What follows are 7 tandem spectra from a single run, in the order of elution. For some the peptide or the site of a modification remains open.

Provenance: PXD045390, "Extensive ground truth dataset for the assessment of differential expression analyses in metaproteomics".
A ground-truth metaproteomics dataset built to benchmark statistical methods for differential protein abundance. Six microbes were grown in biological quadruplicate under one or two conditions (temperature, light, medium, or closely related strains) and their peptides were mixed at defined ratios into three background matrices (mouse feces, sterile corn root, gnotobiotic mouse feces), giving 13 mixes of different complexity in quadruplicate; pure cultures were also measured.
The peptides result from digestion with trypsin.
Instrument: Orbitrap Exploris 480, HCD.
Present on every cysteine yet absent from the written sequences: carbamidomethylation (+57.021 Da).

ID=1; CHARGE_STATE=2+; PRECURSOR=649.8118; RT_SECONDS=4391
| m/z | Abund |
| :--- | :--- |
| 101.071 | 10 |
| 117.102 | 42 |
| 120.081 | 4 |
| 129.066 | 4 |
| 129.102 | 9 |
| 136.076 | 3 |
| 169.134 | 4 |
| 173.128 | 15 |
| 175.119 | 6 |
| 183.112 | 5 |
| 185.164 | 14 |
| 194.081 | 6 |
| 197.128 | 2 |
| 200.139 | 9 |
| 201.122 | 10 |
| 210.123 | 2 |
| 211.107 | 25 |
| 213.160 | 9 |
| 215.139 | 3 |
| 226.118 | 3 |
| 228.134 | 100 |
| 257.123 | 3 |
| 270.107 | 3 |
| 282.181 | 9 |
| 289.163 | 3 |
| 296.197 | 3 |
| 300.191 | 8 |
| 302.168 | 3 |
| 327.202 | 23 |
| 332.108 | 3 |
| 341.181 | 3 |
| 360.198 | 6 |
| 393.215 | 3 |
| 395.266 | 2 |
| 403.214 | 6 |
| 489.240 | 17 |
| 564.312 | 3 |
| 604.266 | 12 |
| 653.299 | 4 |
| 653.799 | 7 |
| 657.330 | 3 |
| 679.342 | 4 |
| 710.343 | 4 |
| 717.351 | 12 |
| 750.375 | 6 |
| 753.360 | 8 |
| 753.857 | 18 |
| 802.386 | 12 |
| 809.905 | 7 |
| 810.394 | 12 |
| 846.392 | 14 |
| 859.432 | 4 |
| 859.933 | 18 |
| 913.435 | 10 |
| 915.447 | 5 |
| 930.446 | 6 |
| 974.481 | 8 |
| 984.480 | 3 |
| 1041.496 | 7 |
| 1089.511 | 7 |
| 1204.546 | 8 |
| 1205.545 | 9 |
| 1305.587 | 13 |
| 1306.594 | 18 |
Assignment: AGQGAYADIEFR as its M+1 isotope, highly likely
Modifications: none
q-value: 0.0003
Peak annotations:
y1: 175.12
y4: 564.31
y5: 679.34
y6: 750.38
y7: 913.44
y8: 984.48
y9: 1041.50
b2: 129.07
b3: 257.12
a2: 101.07
imm F: 120.08
imm Y: 136.08

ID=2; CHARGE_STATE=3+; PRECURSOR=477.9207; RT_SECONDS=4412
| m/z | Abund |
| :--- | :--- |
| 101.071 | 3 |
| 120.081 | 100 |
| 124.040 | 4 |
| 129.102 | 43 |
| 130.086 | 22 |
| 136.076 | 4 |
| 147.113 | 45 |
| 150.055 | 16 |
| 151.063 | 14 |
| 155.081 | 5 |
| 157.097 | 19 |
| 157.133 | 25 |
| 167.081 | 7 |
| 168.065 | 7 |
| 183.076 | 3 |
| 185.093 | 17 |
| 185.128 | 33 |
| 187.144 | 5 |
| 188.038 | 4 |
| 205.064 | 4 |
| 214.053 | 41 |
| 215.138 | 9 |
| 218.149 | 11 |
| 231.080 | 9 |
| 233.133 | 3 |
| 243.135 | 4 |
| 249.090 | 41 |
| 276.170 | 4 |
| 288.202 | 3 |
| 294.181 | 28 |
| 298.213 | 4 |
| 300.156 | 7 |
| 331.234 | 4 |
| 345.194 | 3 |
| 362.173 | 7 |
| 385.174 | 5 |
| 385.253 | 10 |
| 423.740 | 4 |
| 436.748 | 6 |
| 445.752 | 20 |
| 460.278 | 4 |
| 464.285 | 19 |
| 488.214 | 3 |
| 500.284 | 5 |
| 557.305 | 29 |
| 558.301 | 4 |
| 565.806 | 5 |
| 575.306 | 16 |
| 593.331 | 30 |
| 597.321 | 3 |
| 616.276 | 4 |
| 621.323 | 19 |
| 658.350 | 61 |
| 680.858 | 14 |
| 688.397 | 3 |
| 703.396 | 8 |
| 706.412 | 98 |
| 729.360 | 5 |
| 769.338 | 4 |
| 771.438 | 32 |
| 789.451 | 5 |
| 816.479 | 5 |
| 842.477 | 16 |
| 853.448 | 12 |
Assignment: AFT(-h2o)ADQLKDELAK, highly likely
Modifications: dehydration on T3
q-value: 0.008
Peak annotations:
y1: 147.11
y2: 218.15
y3: 331.23
y4: 460.28
y5: 575.31
y6: 703.40
y7: 816.48
y10++: 565.81
y12++: 680.86
b5: 488.21
b6: 616.28
b7: 729.36
y1-H2O: 129.10
y1-NH3: 130.09
imm Q: 101.07
imm F: 120.08

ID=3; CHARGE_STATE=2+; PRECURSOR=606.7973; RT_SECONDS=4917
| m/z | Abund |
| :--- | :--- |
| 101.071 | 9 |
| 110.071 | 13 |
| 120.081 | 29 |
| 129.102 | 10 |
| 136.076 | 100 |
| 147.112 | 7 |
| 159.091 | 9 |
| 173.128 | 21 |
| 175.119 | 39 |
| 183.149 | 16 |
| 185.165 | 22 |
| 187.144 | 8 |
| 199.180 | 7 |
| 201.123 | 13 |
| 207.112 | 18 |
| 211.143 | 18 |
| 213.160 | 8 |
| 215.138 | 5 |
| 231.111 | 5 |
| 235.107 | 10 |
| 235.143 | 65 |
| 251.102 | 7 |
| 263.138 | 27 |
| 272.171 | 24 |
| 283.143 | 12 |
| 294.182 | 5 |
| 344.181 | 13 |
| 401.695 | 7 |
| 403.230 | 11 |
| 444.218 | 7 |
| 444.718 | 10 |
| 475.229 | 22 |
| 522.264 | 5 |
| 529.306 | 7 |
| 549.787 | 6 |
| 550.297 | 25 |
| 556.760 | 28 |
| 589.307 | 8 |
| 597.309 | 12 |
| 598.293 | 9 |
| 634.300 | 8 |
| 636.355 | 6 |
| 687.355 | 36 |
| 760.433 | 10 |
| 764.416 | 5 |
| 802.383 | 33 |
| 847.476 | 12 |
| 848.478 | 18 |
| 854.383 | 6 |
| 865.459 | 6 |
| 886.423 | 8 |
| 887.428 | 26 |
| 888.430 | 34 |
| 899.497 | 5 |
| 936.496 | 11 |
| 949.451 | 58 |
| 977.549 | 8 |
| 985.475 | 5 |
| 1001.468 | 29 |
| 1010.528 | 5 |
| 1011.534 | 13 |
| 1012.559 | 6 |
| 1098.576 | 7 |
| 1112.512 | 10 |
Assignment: VYFDHFLDR as its M+1 isotope, almost certain
Modifications: none
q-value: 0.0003
Peak annotations:
y1: 175.12
y3: 403.23
y4: 550.30
y5: 687.36
y5++: 344.18
y6: 802.38
y6++: 401.70
y7: 949.45
y7++: 475.23
y8: 1112.51
y8++: 556.76
b2: 263.14
a2: 235.14
imm H: 110.07
imm F: 120.08
imm Y: 136.08

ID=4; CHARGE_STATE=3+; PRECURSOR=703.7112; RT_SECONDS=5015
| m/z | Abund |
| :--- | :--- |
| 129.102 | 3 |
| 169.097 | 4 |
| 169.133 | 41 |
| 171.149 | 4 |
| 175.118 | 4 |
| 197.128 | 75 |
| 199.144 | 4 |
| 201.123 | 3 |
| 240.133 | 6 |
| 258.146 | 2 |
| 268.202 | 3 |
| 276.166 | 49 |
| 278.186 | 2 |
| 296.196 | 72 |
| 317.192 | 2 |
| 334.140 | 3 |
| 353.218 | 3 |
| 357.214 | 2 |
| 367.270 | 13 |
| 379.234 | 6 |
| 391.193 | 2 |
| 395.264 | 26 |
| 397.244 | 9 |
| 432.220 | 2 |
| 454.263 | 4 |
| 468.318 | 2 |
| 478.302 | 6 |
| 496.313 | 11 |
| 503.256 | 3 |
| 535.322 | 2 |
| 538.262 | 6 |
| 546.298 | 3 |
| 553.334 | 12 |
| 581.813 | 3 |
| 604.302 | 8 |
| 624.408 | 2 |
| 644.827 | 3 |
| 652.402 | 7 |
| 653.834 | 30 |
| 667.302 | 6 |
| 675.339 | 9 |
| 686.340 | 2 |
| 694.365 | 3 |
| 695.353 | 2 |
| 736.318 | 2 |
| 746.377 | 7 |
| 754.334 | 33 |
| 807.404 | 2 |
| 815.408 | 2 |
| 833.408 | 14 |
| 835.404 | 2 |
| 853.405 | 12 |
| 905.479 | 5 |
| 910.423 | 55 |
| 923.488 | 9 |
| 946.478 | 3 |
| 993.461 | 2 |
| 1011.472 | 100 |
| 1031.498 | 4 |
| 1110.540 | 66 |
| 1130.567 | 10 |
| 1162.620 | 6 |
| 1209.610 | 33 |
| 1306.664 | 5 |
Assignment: NGILHTSTVPAAISAATADAAR as its M+1 isotope, highly likely
Modifications: none
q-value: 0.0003
Peak annotations:
y1: 175.12
y3: 317.19
y4: 432.22
y5: 503.26
y6: 604.30
y7: 675.34
y8: 746.38
y9: 833.41
b9: 923.49
b11++: 546.30
b12: 1162.62
b12++: 581.81
b8-NH3: 807.40
b9-H2O: 905.48

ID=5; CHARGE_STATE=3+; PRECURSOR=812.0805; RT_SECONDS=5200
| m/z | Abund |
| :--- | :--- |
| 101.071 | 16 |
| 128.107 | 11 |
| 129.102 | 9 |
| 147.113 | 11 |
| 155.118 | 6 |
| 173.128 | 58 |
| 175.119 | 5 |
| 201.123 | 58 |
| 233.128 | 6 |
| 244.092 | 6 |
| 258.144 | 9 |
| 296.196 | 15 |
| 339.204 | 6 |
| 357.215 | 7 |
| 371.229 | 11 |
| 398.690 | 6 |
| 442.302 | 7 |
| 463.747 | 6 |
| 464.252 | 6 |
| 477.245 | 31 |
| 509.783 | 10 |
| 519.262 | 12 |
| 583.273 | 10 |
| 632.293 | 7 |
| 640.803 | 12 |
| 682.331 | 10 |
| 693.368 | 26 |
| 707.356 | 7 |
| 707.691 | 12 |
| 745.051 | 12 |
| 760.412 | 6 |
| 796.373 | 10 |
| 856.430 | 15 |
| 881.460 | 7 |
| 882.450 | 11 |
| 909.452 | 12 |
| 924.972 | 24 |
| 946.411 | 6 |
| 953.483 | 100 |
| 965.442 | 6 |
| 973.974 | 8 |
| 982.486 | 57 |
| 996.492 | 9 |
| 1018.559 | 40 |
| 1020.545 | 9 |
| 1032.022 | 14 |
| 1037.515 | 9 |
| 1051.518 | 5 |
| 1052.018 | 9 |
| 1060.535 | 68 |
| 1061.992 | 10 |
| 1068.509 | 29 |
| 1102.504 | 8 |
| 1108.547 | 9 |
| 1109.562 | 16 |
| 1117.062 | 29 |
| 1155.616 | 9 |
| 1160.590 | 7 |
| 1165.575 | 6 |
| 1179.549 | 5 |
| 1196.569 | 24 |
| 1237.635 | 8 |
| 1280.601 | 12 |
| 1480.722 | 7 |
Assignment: VTPSNHFVNLQQDPYGNYLAR as its M+1 isotope, highly likely
Modifications: none
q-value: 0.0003
Peak annotations:
y1: 175.12
y6: 693.37
y7: 856.43
y8: 953.48
y8++: 477.25
y9: 1068.51
y10: 1196.57
b2: 201.12
b8: 882.45
b9: 996.49
b11: 1237.64
b13: 1480.72
y10-NH3: 1179.55
a2: 173.13
internal QD: 244.09
internal PSNHFV: 682.33
imm Q: 101.07

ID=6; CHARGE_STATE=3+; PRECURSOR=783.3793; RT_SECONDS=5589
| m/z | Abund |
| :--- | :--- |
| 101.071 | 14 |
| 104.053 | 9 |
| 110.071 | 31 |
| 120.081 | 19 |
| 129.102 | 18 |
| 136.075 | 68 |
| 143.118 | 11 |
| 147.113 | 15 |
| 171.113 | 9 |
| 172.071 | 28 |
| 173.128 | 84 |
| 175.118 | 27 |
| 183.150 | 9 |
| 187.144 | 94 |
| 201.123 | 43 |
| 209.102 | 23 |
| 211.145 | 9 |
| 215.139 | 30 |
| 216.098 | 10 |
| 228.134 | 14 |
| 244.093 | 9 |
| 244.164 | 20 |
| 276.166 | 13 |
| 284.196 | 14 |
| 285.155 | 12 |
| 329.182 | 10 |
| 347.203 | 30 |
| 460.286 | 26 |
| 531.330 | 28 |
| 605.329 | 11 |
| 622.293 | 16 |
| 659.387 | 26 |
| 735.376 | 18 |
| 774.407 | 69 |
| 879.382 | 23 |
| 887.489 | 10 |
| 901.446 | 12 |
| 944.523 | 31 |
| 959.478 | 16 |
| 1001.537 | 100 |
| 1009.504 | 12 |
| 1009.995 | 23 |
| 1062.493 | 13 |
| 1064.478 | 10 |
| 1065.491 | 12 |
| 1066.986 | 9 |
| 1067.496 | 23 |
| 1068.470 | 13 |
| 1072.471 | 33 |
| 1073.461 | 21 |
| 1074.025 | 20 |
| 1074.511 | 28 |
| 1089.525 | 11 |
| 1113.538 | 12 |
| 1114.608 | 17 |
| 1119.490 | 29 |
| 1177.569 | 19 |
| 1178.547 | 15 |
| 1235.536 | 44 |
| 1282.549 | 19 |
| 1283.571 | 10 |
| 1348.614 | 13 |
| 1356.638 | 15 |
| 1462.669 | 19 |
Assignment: TVETNADGRVDGGPMLIGENFR, more likely than not
Peak annotations:
y1: 175.12
y5: 622.29
y6: 735.38
y19++: 1010.00
y20++: 1074.51
b2: 201.12
a2: 173.13
imm M: 104.05
imm F: 120.08

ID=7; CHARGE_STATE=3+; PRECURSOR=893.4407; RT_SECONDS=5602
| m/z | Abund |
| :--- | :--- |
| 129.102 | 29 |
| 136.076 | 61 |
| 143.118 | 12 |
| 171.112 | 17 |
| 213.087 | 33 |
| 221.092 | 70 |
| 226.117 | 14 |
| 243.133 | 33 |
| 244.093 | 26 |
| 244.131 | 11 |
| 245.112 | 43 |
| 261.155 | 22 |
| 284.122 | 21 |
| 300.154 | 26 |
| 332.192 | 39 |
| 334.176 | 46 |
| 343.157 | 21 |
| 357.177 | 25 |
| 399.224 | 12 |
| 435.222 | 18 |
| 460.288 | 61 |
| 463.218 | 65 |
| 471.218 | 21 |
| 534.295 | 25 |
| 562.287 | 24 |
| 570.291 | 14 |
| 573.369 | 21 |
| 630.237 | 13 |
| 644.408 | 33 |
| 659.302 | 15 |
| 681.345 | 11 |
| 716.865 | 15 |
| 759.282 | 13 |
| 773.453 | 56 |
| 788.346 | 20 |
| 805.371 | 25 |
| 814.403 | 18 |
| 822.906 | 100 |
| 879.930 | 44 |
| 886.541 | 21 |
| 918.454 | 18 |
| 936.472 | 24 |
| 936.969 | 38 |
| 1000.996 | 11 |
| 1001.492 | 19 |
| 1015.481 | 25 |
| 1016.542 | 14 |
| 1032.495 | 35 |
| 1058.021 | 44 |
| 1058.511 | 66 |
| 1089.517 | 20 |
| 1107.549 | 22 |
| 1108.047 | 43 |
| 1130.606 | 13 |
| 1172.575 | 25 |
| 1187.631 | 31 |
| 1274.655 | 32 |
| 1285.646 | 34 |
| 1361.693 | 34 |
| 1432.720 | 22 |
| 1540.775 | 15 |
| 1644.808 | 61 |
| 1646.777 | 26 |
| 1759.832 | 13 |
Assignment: YGLEVNELNPDASSGDEIEAIKANK as its M+2 isotope, about even or YGIEVNELNPDASSGDEIEAIKANK as its M+2 isotope, about even
Peak annotations (best match):
y2: 261.16
y3: 332.19
y4: 460.29
y5: 573.37
y6: 644.41
y7: 773.45
y8: 886.54
y10: 1130.61
y11: 1187.63
y12: 1274.66
y13: 1361.69
y13++: 681.35
y14: 1432.72
y14++: 716.87
y16: 1644.81
y16++: 822.91
y17++: 879.93
y18++: 936.47
y19++: 1001.00
y20++: 1058.02
y21++: 1107.55
b2: 221.09
b3: 334.18
b4: 463.22
b5: 562.29
b7: 805.37
b8: 918.45
b9: 1032.50
y1-H2O: 129.10
y2-NH3: 244.13
y16-NH3++: 814.40
b6-NH3: 659.30
b7-NH3: 788.35
b9-NH3: 1015.48
a4: 435.22
a5: 534.30
internal GL-CO: 143.12
internal GL: 171.11
internal PD: 213.09
internal LE: 243.13
internal NE: 244.09
internal PDA: 284.12
internal GLE: 300.15
internal NEL: 357.18
internal GLEV: 399.22
internal NELN: 471.22
imm Y: 136.08
y18++ M+1: 936.97
y19++ M+1: 1001.49
y21++ M+1: 1108.05